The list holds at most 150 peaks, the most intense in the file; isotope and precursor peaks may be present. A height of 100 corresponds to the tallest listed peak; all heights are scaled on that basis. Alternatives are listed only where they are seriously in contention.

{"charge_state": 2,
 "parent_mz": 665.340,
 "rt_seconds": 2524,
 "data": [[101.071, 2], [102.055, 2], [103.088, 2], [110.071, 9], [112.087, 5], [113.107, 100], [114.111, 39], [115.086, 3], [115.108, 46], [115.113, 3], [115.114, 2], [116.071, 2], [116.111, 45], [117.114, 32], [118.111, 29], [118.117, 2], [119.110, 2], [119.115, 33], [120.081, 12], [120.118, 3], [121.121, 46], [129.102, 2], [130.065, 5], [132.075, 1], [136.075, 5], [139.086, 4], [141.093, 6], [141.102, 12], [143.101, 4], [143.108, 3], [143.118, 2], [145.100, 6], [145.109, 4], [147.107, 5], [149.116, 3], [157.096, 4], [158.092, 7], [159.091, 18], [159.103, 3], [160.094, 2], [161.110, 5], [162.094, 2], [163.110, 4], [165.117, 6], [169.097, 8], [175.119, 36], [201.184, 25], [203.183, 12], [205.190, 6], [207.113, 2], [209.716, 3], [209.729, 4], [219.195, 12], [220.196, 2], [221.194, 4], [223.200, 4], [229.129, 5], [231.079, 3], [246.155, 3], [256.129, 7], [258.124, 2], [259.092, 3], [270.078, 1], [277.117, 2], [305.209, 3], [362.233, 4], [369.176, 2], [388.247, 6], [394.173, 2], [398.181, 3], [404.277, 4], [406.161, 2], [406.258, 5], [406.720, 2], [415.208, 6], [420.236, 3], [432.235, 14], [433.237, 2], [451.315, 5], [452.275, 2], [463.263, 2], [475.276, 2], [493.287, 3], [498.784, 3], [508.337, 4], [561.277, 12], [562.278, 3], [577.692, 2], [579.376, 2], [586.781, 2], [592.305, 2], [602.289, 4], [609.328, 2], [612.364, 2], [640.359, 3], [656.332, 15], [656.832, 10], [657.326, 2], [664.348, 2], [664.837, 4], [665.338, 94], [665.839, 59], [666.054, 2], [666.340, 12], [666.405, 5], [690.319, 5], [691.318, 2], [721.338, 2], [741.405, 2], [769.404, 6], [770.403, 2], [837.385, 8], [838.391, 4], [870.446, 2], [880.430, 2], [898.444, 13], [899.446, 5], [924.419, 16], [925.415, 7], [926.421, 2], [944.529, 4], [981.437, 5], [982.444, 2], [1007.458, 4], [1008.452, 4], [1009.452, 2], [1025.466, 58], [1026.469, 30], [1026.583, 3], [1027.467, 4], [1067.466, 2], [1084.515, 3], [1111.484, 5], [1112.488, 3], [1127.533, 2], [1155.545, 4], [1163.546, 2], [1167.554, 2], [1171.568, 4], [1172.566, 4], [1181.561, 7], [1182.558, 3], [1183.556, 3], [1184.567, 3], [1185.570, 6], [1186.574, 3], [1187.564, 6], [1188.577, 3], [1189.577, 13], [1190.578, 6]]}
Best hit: [+304.2054]-TSFEEWAR
Match confidence: 0.99
Elemental formula: C53[13C]7H88N15[15N]O18
Theoretical neutral mass: 1328.6668 Da
Matched intensity: 62%
Backbone bonds with an ion: 7 of 7
Assignments: 102.06 -> imm E | 112.09 -> imm R-17 | 113.11 -> reporter | 114.11 -> reporter | 115.11 -> reporter | 115.11 -> reporter | 115.11 -> reporter | 116.11 -> reporter | 117.11 -> reporter | 118.11 -> reporter | 118.12 -> reporter | 119.11 -> reporter | 119.12 -> reporter | 120.12 -> reporter | 121.12 -> reporter | 158.09 -> y1-17 | 159.09 -> imm W | 160.09 -> imm W isotope | 175.12 -> y1 | 229.13 -> y2-17 | 246.16 -> y2 | 305.21 -> intact tag | 406.16 -> internal FEE | 406.26 -> b1 | 415.21 -> y3-17 | 432.24 -> y3 | 433.24 -> y3 isotope | 475.28 -> b2-18 | 493.29 -> b2 | 561.28 -> y4 | 562.28 -> y4 isotope | 612.36 -> a3 | 640.36 -> b3 | 656.33 -> parent-18^2+ | 656.83 -> parent-18^2+ isotope | 665.34 -> parent^2+ | 665.84 -> parent^2+ isotope | 666.34 -> parent^2+ 2nd isotope | 690.32 -> y5 | 691.32 -> y5 isotope | 741.41 -> a4 | 769.40 -> b4 | 770.40 -> b4 isotope | 837.39 -> y6 | 838.39 -> y6 isotope | 870.45 -> a5 | 880.43 -> b5-18 | 898.44 -> b5 | 899.45 -> b5 isotope | 924.42 -> y7 | 925.42 -> y7 isotope | 926.42 -> y7 2nd isotope | 1084.52 -> b6

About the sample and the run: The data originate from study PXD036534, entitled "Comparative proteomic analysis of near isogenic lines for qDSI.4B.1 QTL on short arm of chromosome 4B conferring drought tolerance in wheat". The sample is from Triticum aestivum. Recorded for this sample: strain: near-isogenic line pair qDSI.4B.1-8; material: flag leaf; time: 7 days after anthesis; fraction: 8. Proteolytic enzyme: trypsin. Mass spectrometer: Q Exactive HF.